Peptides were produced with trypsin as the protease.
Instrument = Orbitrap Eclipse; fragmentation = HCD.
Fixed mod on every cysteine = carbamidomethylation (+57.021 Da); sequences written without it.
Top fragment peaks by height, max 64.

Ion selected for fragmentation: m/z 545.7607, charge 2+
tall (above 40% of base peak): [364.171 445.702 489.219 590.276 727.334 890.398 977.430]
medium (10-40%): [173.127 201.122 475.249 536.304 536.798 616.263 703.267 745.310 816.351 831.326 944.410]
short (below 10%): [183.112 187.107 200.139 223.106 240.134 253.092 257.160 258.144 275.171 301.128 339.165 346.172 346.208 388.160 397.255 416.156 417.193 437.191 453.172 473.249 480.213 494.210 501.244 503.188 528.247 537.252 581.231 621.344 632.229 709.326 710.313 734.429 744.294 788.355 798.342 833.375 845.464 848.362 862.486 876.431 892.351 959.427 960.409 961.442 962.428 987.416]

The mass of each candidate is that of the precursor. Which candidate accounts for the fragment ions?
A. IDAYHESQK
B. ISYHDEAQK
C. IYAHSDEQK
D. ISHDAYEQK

It is B, ISYHDEAQK. Matched b and y fragment ions: 5 for A, 15 for B, 5 for C and 8 for D.

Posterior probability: 99%
Annotation: 489.219 = y8²⁺, 727.334 = y6, 445.702 = y7²⁺, 977.430 = y8, 364.171 = y6²⁺, 590.276 = y5, 890.398 = y7, 816.351 = b7, 745.310 = b6, 944.410 = b8, 173.127 = a2, 201.122 = b2, 475.249 = y4, 480.213 = y8-H2O²⁺, 473.249 = a4, 346.208 = y3, 258.144 = y2-NH3, 501.244 = b4, 537.252 = p-NH3²⁺, 301.128 = int(YH), 253.092 = int(HD), 960.409 = y8-NH3, 183.112 = b2-H2O, 416.156 = int(YHD), 388.160 = int(SYH), 710.313 = y6-NH3, 453.172 = int(HDEA), 257.160 = y2-H2O, 437.191 = y7-NH3²⁺, 275.171 = y2, 798.342 = b7-H2O, 959.427 = y8-H2O, 503.188 = int(SYHD), 346.172 = b3-H2O, 709.326 = y6-H2O, 788.355 = a7